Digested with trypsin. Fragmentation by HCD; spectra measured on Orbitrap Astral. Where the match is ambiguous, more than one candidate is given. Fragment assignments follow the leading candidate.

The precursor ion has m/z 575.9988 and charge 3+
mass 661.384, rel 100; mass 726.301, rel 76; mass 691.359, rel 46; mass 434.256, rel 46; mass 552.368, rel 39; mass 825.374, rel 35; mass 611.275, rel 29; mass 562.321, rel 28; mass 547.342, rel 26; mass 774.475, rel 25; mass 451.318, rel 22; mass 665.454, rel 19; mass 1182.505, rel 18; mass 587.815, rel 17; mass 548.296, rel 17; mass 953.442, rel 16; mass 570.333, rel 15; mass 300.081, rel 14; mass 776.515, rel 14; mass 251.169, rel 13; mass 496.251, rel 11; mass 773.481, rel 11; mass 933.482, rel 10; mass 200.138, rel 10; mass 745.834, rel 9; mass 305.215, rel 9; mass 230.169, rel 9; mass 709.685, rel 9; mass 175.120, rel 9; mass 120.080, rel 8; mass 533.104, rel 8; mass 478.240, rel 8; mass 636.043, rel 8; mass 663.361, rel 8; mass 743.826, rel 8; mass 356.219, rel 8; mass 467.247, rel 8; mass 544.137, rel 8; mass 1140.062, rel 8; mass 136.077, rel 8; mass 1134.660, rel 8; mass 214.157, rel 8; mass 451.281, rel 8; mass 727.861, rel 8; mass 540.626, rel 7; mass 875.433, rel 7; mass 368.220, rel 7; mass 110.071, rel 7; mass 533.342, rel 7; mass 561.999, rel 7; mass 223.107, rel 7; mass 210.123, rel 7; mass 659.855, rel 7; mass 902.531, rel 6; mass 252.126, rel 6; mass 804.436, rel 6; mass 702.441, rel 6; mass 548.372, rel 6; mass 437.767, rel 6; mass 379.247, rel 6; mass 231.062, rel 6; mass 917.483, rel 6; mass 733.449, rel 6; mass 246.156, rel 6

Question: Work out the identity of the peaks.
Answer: 451.318: y1 +K(+304.21) | 552.368: y2 +T | 665.454: y3 +L | 434.256: b1 +(+304.21)-E | 562.321: b2 +Q | 691.359: b3 +E | 804.436: b4 +L | 933.482: b5 +E | 663.361: a3 | 570.333: parent-NH3+++ | 305.215: whole tag

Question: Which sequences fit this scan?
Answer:
  (+304.21)-EQELEQLTK(+304.21), 0.99
Another precursor seems to contribute: (+304.21)-ELNIQVDDSYAR, 3+, precursor 576.30. Ions: 175.120: y1 | 246.156: y2 | 496.251: y4 | 547.342: b2 | 611.275: y5 | 661.384: b3 | 726.301: y6 | 825.374: y7 | 902.531: b5